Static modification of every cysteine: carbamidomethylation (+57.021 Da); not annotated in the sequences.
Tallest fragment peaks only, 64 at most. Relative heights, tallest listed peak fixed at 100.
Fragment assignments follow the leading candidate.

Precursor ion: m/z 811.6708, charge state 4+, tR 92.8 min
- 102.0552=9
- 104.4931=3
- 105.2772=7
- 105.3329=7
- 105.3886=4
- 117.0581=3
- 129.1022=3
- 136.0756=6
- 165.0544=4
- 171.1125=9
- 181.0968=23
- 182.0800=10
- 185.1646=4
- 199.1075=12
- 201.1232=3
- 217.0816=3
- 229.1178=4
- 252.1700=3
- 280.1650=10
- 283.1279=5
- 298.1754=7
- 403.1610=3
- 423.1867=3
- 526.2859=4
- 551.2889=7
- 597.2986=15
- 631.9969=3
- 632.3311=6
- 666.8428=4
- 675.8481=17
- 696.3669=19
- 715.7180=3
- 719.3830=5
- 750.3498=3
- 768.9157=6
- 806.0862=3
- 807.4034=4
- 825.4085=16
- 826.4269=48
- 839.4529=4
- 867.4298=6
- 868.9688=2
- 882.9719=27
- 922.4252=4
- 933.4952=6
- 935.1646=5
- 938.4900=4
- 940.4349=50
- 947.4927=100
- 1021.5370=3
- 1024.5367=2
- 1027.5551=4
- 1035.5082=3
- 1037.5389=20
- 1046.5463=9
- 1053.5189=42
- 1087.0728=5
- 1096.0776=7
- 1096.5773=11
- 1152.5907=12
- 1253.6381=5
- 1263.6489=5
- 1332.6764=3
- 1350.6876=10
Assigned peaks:
182.0800: y(1) +Y
283.1279: y(2) +T
597.2986: y(5) +RTG
696.3669: y(6) +V
825.4085: y(7) +E
940.4349: y(8) +D
1053.5189: y(9) +I
1152.5907: y(10) +V
1253.6381: y(11) +T
1350.6876: y(12) +P
675.8481: y(12)^2
933.4952: y(25)^3
217.0816: b(2) +SE
867.4298: b(9)
719.3830: b(14)^2
768.9157: b(15)^2 +V
826.4269: b(16)^2 +D
551.2889: b(16)^3
882.9719: b(17)^2 +L
947.4927: b(18)^2 +E
631.9969: b(18)^3
1046.5463: b(20)^2 +PT
1096.0776: b(21)^2 +V
935.1646: b(26)^3
1021.5370: b(29)^3 +TGT
423.1867: y(4)-H2O
922.4252: y(8)-H2O
1035.5082: y(9)-H2O
1332.6764: y(12)-H2O
666.8428: y(12)-H2O^2
750.3498: b(8)-H2O
938.4900: b(18)-H2O^2
1037.5389: b(20)-H2O^2
1087.0728: b(21)-H2O^2
171.1125: internal AV
181.0968: internal PT-H2O
199.1075: internal PT
201.1232: internal TV
229.1178: internal DL
280.1650: internal PTV-H2O
298.1754: internal PTV
526.2859: internal PTVID
102.0552: imm. E
136.0756: imm. Y
632.3311: b(18)^3 isotope
1096.5773: b(21)^2 isotope
Matches: {"SETGAGKHVPRAVFVDLEPTVIDEVRTGTY": "99%"}
Molecular formula: C143H227N39O47
Monoisotopic mass: 3242.6572 Da
Mass error: -0.9 ppm
Cleavages seen: 18 of 29
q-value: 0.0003
Neutral mass: 3242.654 Da

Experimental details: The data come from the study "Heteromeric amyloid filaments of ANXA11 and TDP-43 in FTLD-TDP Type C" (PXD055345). The sample material stems from Homo sapiens. Conditions of this sample: material: prefrontal cortex, sarkosyl-insoluble filament extract; clinical group: FTLD-TDP type C; extract: sarkosyl-insoluble, chymotrypsin digest; fraction: 1. Peptides were generated by digestion with chymotrypsin. Acquisition: HCD on Q Exactive Plus.